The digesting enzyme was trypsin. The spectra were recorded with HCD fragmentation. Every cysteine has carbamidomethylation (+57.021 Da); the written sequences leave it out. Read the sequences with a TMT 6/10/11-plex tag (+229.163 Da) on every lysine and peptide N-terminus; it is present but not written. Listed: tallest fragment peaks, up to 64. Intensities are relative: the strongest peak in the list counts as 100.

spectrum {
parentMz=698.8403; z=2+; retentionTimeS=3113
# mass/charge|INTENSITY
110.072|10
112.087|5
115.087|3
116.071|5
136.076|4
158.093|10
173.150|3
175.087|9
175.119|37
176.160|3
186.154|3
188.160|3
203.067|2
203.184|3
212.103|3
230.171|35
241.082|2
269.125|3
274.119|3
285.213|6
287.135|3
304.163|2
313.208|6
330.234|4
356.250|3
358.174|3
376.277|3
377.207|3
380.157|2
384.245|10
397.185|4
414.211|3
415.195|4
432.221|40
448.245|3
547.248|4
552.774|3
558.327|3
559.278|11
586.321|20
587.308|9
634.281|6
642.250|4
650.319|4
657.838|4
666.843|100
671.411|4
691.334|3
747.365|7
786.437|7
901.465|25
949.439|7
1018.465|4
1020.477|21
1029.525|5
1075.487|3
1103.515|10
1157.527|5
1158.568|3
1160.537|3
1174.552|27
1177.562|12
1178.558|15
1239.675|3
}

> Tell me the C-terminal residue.
R (arginine).

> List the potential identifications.
M(ox)AW(ox)LSDQER
Match confidence: strong

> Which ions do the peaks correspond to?
y1: 175.119
y2: 304.163
y3: 432.221
y4: 547.248
y5: 634.281
y6: 747.365
y7: 949.439
y8: 1020.477
b1: 377.207
b2: 448.245
b3: 650.319
y1-17: 158.093
y2-17: 287.135
y3-18: 414.211
y3-17: 415.195
b2-64: 384.245
b3-64: 586.321
b5-64: 786.437
b6-64: 901.465
b7-64: 1029.525
b8-64: 1158.568
precursor-64(2+): 666.843
immonium R-17: 112.087
cleaved tag: 230.171

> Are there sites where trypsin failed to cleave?
There are none.

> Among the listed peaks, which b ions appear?
b1, b2 and b3.

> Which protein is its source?
ATPase family AAA domain-containing protein 3A homolog (bor, Q9VEX6), residues 575 to 583.

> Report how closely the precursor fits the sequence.
Using the theoretical m/z of 698.8401, one obtains an error of +0.4 ppm.